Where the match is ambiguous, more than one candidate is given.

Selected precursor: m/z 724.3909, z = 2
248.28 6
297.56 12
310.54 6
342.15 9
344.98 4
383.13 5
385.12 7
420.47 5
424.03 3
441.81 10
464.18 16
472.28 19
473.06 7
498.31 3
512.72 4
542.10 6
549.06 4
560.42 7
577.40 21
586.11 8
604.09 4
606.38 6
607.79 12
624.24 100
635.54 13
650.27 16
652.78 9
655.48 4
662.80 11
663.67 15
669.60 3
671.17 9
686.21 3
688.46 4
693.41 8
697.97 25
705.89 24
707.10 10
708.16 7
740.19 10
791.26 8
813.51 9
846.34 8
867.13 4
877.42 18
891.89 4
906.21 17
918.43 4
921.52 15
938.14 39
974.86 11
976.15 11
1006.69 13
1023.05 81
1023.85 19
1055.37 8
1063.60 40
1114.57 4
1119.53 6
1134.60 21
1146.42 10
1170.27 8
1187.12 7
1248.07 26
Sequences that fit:
#1 TVLAGGWDALAFAR (prob. 0.99)
Matched intensity: 27%; Bond coverage: 6 of 13; Observed mass: 1446.767 Da; Residues whose order the peaks leave open: T1-V2, G6-A9, A11-R14
Matched peaks: 624.24 (y12++), 1063.60 (y10), 1134.60 (y11), 577.40 (y5), 464.18 (y4), 1006.69 (y9), 560.42 (y5-NH3), 385.12 (b4)

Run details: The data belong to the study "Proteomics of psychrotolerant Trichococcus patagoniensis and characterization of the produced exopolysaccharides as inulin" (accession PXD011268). Biological source: Trichococcus patagoniensis. Proteolysis: trypsin. Which instrument and fragmentation? LTQ Orbitrap and CID. Fragment masses are of low resolution, good to about 0.5 m/z.